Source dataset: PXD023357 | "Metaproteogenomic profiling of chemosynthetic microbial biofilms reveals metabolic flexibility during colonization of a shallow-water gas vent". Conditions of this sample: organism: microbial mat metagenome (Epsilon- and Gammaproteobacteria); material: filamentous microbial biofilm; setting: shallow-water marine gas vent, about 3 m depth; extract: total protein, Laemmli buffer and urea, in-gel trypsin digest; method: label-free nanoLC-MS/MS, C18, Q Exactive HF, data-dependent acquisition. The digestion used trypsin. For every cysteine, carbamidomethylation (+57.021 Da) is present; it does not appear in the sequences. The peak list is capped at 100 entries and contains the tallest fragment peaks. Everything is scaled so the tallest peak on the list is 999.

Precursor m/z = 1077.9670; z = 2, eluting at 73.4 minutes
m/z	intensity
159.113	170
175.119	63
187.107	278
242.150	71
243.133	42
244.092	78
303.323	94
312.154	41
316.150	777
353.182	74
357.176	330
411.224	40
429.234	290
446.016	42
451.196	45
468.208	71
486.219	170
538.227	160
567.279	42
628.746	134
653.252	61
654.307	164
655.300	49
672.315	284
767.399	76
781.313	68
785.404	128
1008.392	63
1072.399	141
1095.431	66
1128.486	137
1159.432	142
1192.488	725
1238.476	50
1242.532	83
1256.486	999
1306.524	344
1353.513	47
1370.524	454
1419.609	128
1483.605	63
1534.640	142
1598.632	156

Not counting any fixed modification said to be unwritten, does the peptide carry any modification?
Affirmative: oxidation on M13 and oxidation on M17.

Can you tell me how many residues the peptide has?
19 amino acid residues.

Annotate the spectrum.
175.119 y1, 451.196 y3, 538.227 y4, 653.252 y5, 781.313 y6, 1072.399 y9, 1159.432 y10, 1256.486 y11, 628.746 y11++, 1370.524 y12, 1483.605 y13, 1598.632 y14, 187.107 b2, 316.150 b3, 429.234 b4, 672.315 b6, 785.404 b7, 1095.431 y10-CH4SO, 1192.488 y11-CH4SO, 1238.476 y11-H2O, 1306.524 y12-CH4SO, 1353.513 y12-NH3, 1419.609 y13-CH4SO, 1534.640 y14-CH4SO, 411.224 b4-H2O, 654.307 b6-H2O, 159.113 a2, 242.150 int. IQ, 243.133 int. EI, 244.092 int. QD, 357.176 int. IQD, 486.219 int. EIQD

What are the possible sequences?
SVEIQDINPSGSM[+15.9949]QDSM[+15.9949]ER (99%)

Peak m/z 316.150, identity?
m/z 316.150 is labelled b3, which refers to the first 3 residues (SVE), charge 1+.

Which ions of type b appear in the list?
b2, b3, b4, b6 and b7.